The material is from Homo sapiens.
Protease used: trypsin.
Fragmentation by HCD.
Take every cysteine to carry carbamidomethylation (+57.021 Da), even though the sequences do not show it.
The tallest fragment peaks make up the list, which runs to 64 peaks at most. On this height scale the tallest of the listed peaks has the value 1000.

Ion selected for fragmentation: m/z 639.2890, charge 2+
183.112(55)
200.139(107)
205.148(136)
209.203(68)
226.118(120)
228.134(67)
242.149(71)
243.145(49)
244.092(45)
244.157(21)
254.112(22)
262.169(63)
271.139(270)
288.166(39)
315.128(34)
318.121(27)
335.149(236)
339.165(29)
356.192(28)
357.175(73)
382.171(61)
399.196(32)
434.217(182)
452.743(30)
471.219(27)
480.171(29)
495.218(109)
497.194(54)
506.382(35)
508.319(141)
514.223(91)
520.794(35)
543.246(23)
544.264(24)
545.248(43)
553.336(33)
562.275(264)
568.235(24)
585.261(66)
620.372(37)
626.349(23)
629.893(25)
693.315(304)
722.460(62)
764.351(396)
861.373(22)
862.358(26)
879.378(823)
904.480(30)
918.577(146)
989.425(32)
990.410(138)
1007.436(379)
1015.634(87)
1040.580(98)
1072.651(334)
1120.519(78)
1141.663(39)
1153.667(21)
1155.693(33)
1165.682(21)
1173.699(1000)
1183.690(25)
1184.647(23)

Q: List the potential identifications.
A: [Carbamyl]-NLQDAMQVCR
Conf.: high, 99%

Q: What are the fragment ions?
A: y(7) 879.378 | y(6) 764.351 | y(8) 1007.436 | y(5) 693.315 | b(2) 271.139 | y(4) 562.275 | y(2) 335.149 | y(3) 434.217 | y(8)-NH3 990.410 | y(8)-H2O++ 495.218 | int. QV-CO 200.139 | b(4) 514.223 | y(9) 1120.519 | int. LQD 357.175 | int. LQ 242.149 | int. QV 228.134 | b(5) 585.261 | b(3)-NH3 382.171 | b(4)-NH3 497.194 | a(2) 243.145 | int. QD 244.092 | y(4)-NH3 545.248 | int. QDA 315.128 | b(3) 399.196 | y(8)-H2O 989.425 | y(2)-NH3 318.121 | y(7)-NH3 862.358 | y(4)-H2O 544.264 | b(5)-NH3 568.235 | y(7)-H2O 861.373 | b(2)-NH3 254.112